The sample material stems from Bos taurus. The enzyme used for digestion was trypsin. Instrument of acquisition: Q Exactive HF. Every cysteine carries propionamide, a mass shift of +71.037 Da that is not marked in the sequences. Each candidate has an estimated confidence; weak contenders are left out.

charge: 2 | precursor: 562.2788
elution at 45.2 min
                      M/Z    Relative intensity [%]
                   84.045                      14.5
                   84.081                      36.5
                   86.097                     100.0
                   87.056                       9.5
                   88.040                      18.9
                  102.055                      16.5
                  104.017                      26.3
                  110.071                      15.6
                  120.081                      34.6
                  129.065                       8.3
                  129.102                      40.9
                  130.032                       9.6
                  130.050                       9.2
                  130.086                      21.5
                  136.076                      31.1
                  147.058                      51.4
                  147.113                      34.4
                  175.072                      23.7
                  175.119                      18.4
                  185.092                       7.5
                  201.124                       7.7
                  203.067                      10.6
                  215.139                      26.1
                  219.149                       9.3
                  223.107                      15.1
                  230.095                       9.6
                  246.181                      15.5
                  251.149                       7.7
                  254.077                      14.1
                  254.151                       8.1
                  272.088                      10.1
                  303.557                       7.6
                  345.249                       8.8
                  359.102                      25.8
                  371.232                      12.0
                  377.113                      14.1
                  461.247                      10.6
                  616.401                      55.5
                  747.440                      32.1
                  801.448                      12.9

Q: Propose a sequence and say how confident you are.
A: DSCMGTLVVK
Estimated probability: 0.99

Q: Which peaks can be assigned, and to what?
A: 86.097 [imm. L/I], 616.401 [y6], 129.102 [y1-H2O], 84.081 [imm. K-NH3], 147.113 [y1], 747.440 [y7], 215.139 [int. TL], 359.102 [b3-H2O], 175.072 [a2], 130.086 [y1-NH3], 88.040 [a1], 246.181 [y2], 377.113 [b3], 461.247 [y8²⁺], 203.067 [b2], 345.249 [y3]

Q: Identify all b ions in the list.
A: b2 and b3.

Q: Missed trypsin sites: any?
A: Missed sites: 0.